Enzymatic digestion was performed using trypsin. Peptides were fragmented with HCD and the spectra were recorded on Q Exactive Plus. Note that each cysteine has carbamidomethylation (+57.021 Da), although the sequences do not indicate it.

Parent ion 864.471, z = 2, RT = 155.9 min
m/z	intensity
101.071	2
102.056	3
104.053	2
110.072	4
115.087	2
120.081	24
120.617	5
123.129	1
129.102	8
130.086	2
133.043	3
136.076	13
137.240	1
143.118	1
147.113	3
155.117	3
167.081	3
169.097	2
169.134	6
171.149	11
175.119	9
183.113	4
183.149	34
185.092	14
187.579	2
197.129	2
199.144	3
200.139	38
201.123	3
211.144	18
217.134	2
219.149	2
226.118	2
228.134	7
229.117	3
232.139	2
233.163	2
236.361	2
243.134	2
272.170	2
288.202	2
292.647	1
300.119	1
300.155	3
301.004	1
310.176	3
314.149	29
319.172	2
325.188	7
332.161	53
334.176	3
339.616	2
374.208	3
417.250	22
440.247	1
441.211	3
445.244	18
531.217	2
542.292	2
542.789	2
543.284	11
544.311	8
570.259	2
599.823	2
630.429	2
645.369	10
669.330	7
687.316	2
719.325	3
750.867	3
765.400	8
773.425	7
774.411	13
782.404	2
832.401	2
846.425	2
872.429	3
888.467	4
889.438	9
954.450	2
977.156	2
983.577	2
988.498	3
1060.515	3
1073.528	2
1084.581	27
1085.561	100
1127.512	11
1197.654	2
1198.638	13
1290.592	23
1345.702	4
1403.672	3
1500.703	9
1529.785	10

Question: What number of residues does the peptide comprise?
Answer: Residues: 17.

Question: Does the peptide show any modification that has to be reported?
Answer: Yes. The peptide carries the following: deamidation on Q10.

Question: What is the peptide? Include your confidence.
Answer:
1) VVPSFLPVDQ[Deamidated]GGSLVGR 98%

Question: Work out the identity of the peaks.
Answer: y11 at 1085.561 | internal-PSF at 332.161 | internal-PSF-H2O at 314.149 | imm F at 120.081 | internal-PSFL at 445.244 | y8 at 774.411 | y12 at 1198.638 | a2 at 171.149 | y11²⁺ at 543.284 | y15 at 1529.785 | y7 at 645.369 | y9 at 889.438 | y1 at 175.119 | y15²⁺ at 765.400 | y13 at 1345.702 | y10 at 988.498 | b2 at 199.144 | y2 at 232.139 | y12²⁺ at 599.823 | internal-PSFLP at 542.292

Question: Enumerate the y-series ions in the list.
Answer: y1, y2, y7, y8, y9, y10, y11, y12, y13 and y15.

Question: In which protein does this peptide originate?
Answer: Desmoglein-2 (DSG2, Q14126), residues 668 to 684.

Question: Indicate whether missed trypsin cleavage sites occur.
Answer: No site was missed.

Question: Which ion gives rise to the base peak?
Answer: Peak m/z 1085.561 -> y11: the last 11 residues (PVDQGGSLVGR), charge 1+.